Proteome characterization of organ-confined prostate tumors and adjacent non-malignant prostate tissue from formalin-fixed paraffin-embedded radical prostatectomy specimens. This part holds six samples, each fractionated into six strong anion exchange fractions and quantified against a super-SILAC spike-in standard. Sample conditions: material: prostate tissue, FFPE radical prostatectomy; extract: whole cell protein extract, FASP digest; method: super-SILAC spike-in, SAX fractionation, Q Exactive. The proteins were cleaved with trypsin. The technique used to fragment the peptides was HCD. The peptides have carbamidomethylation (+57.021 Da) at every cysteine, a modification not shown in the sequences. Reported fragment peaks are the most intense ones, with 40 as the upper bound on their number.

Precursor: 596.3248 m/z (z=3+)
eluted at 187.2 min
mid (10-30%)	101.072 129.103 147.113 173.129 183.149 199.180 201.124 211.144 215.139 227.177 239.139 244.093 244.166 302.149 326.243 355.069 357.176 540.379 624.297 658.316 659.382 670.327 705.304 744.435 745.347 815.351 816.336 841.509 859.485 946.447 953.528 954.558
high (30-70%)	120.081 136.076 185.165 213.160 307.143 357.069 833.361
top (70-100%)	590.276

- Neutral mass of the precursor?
  Take the m/z, subtract 1.00728, multiply what remains by 3, and you get 1785.953 Da.

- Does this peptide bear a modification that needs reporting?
  The answer is no.

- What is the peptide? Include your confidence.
  VLLITPGFLQDPWCK
Conf.: 0.99

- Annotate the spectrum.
  y4: 590.276
Imm-F: 120.081
a2: 185.165
b2: 213.160
y6: 833.361
y2: 307.143
y5: 705.304
y6-NH3: 816.336
y1: 147.113
PGFLQD internal: 658.316
LL internal: 227.177
LL-CO internal: 199.180
b3: 326.243
b8: 841.509
y7: 946.447
y10++: 624.297
LQD internal: 357.176
QD internal: 244.093
IT internal: 215.139
y6-H2O: 815.351
PGF internal: 302.149
y1-H2O: 129.103
b5: 540.379
Imm-Q: 101.072

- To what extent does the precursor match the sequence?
  We calculate m/z 596.3235, so the error is +2.1 ppm.

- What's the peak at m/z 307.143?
  The identity of the m/z 307.143 peak is y2: the last 2 residues (CK), charge 1+.

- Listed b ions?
  b2, b3, b5 and b8.